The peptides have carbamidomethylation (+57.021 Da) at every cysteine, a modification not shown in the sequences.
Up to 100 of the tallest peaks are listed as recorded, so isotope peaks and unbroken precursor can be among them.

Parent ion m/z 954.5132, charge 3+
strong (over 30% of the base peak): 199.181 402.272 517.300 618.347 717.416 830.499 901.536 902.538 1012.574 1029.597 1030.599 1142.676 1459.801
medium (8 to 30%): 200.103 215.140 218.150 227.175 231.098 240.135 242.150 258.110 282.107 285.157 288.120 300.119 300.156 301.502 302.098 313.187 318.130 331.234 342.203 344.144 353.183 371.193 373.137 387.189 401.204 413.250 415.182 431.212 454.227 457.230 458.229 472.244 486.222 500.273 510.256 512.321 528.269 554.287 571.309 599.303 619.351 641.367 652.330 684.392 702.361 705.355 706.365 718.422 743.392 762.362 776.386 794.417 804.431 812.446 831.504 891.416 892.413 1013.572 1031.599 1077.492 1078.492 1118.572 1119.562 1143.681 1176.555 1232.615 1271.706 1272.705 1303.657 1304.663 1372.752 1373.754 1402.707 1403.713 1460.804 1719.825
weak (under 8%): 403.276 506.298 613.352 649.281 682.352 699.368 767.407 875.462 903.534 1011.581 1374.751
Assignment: LLDDAAYEKVNAVSTQ[Deamidated]IQALVTDALAK (confidence 0.99)
Formula: C126H209N31O44
Monoisotopic mass: 2860.5070 Da
Precursor error: +3.8 ppm
Explained intensity: 84%
Bonds covered: 24 of 26
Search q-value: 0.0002
Neutral mass: 2860.518 Da
Order not shown by the fragments: A26-K27
Peak labels: y9+ = 901.536 | y8+ = 830.499 | y7+ = 717.416 | y10+ = 1029.597 | y6+ = 618.347 | a2+ = 199.181 | y11+ = 1142.676 | y4+ = 402.272 | y9+ iso1 = 902.538 | y10-NH3+ = 1012.574 | y14+ = 1459.801 | y10+ iso1 = 1030.599 | y5+ = 517.300 | y8+ iso1 = 831.504 | b2+ = 227.175 | y11+ iso1 = 1143.681 | b12+ = 1303.657 | y7+ iso1 = 718.422 | internal-IQ = 242.150 | y2+ = 218.150 | internal-IQA = 313.187 | y5-NH3+ = 500.273 | b6+ = 599.303 | a6+ = 571.309 | y14+ iso1 = 1460.804 | y6+ iso1 = 619.351 | internal-LDDA = 415.182 | internal-STQ[Deamidated]-H2O = 300.119 | b3+ = 342.203 | internal-LDD = 344.144 | b13+ = 1402.707 | y12+ = 1271.706 | internal-DDA = 302.098 | internal-DAL = 300.156 | internal-STQ[Deamidated] = 318.130 | b8+ = 891.416 | y10-NH3+ iso1 = 1013.572 | b4+ = 457.230 | y13+ = 1372.752 | b7+ = 762.362 | b5+ = 528.269 | y12+ iso1 = 1272.705 | y3+ = 331.234 | b10+ = 1118.572 | b13+ iso1 = 1403.713 | internal-Q[Deamidated]IQ = 371.193 | internal-TDA = 288.120 | internal-VNA = 285.157 | internal-DDAA = 373.137 | internal-TQ[Deamidated] = 231.098 | b12+ iso1 = 1304.663 | b11+ = 1232.615 | internal-KVNA = 413.250 | y10+ iso2 = 1031.599 | internal-TDAL = 401.204 | b12++ = 652.330 | y13+ iso1 = 1373.754 | internal-DAA = 258.110 | internal-QA = 200.103 | b8+ iso1 = 892.413 | internal-VTDA = 387.189 | internal-STQ[Deamidated]I = 431.212 | b16+ = 1719.825 | b9++ = 510.256 | y10-H2O+ = 1011.581 | y4+ iso1 = 403.276 | y13+ iso2 = 1374.751 | y9+ iso2 = 903.534 | y10-H2O++ = 506.298

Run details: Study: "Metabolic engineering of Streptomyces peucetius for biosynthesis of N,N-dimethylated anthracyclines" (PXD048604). Sample origin: Streptomyces peucetius subsp. caesius. Digestion of the proteins employed trypsin. The spectra come from Q Exactive HF, and fragmentation was by HCD.